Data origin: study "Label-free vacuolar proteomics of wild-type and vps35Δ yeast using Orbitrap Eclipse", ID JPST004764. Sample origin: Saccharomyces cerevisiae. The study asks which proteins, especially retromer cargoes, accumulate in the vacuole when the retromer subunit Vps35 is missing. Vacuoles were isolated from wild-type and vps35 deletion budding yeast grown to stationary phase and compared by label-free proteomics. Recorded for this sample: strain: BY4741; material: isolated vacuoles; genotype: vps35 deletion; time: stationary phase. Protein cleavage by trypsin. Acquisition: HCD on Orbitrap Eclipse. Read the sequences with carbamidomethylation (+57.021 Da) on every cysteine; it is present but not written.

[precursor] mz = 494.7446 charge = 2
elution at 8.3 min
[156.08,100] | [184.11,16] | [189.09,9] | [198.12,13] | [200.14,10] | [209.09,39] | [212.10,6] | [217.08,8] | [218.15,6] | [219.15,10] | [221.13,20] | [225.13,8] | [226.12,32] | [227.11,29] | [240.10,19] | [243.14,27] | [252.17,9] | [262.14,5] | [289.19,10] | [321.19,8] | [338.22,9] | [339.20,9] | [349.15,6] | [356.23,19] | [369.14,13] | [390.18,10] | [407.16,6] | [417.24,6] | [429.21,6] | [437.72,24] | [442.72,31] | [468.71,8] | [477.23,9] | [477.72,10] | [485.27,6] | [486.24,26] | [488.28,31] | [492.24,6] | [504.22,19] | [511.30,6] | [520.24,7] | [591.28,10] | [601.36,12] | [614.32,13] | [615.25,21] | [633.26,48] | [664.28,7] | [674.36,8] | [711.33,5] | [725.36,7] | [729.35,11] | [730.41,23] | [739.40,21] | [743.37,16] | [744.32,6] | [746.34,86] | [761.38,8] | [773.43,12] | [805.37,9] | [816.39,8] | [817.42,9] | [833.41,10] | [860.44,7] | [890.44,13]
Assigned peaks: y1 (156.08) | b2-H2O (225.13) | b2-NH3 (226.12) | y2 (227.11) | b2 (243.14) | b3-H2O (338.22) | b3-NH3 (339.20) | internal-NYA (349.15) | b3 (356.23) | y3 (390.18) | internal-ENY (407.16) | y7-NH3++ (429.21) | y7++ (437.72) | b4 (485.27) | p-NH3++ (486.24) | y4 (504.22) | internal-LENY (520.24) | y5-H2O (615.25) | y5 (633.26) | y6 (746.34) | b7-NH3 (816.39) | b7 (833.41)
Shortlist:
1) NKLENYAH - 0.99
Formula: C43H65N13O14; Mass error: -2.8 ppm; Bonds covered: 7 of 7; Peptide ends: one end was not made by the enzyme; Residues the ladder does not order: none